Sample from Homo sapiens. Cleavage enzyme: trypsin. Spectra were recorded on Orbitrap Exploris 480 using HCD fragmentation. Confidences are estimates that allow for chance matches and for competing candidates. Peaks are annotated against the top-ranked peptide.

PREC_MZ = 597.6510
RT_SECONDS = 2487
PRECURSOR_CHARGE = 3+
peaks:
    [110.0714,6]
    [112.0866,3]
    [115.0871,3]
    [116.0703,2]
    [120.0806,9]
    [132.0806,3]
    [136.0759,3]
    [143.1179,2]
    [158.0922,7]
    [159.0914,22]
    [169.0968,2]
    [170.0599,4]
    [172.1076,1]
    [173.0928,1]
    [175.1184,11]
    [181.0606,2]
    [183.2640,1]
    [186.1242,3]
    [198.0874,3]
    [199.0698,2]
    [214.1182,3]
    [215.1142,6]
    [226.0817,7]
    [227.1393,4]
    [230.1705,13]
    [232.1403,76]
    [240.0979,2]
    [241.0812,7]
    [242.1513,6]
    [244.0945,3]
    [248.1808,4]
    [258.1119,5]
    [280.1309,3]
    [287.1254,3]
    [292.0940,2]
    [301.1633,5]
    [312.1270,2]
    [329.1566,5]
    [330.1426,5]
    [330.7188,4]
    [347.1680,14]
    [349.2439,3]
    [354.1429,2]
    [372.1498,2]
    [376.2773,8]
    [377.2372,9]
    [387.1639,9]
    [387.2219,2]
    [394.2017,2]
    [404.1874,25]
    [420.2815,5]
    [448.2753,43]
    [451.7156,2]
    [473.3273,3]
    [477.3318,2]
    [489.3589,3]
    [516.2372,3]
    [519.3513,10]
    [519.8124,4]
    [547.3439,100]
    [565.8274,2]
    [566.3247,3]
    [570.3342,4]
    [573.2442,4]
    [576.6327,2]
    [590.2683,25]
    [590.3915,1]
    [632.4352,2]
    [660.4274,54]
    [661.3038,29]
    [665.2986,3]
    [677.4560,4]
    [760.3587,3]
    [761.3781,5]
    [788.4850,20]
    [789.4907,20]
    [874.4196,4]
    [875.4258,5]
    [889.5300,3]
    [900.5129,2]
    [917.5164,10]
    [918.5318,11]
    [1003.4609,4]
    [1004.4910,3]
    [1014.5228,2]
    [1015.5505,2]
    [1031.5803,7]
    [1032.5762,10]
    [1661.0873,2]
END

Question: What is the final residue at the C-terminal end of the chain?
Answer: Arginine (R)

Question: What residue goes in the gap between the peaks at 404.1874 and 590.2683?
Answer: The difference is 186.0809, which corresponds to tryptophan (W), residue mass 186.0793.

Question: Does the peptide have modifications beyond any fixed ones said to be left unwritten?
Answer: Yes; a TMT 6/10/11-plex tag on the N-terminus and deamidation on N12.

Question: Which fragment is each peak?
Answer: b(3) at 547.3439, y(2) at 232.1403, b(4) at 660.4274, b(2) at 448.2753, y(6) at 661.3038, y(5) at 590.2683, y(4) at 404.1874, imm. W at 159.0914, b(5) isotope at 789.4907, b(5) at 788.4850, y(3) at 347.1680, intact tag at 230.1705, y(1) at 175.1184, a(3) at 519.3513, b(6) at 917.5164, y(4)-NH3 at 387.1639, b(1) at 377.2372, imm. F at 120.0806, b(7) at 1031.5803, y(1)-NH3 at 158.0922, EN-H2O internal at 226.0817, LQ internal at 242.1513, y(2)-NH3 at 215.1142, y(3)-NH3 at 330.1426, y(3)-H2O at 329.1566, a(2) at 420.2815, y(9) at 1003.4609, y(8) at 874.4196, y(5)-NH3 at 573.2442, EN internal at 244.0945, y(5)-NH3 2+ at 287.1254, NV-CO internal at 186.1242, a(1) at 349.2439, imm. R-NH3 at 112.0866, a(6) at 889.5300, NV internal at 214.1182, a(4) at 632.4352, b(6)-NH3 at 900.5129, QEN internal at 372.1498, QEN-H2O internal at 354.1429

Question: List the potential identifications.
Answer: {"(tmt)-FAVLQENVAWGN(deam)GR": "99%"}

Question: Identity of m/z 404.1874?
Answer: m/z 404.1874 is identified as y(4), representing the last 4 residues (GNGR), charge 1+.

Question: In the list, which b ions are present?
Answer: b1, b2, b3, b4, b5, b6 and b7.

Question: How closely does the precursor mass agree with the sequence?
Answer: Calculated m/z: 597.6511; error: -0.1 ppm.

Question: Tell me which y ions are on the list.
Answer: y1, y2, y3, y4, y5, y6, y8 and y9.